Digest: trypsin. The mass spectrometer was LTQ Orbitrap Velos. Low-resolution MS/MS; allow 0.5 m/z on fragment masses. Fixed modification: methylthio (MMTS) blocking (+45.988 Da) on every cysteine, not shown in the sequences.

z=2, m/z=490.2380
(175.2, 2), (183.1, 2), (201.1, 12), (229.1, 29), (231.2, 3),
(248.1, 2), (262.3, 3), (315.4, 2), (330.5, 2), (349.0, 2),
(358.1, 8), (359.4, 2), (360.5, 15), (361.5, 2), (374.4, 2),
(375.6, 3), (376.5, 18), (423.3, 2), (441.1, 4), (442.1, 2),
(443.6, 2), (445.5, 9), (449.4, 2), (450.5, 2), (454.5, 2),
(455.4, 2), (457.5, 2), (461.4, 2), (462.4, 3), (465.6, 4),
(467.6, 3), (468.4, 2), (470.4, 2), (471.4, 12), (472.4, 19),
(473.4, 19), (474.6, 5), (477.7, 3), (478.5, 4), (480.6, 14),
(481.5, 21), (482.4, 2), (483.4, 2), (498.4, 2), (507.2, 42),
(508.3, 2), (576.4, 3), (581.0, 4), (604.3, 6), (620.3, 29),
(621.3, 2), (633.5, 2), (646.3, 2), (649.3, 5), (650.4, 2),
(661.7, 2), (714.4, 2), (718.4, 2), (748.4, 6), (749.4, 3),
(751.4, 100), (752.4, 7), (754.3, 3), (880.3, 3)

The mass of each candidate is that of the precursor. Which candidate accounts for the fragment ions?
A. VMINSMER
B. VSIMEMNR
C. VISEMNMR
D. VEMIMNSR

VEMIMNSR, choice D.

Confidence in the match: 0.99
Assigned peaks:
175.2,y1
262.3,y2
507.2,y4
620.3,y5
751.4,y6
376.5,y6 2+
880.3,y7
229.1,b2
604.3,b5
718.4,b6
358.1,y3-H2O
201.1,a2
481.5,precursor-H2O 2+
508.3,y4 M+1
621.3,y5 M+1
752.4,y6 M+1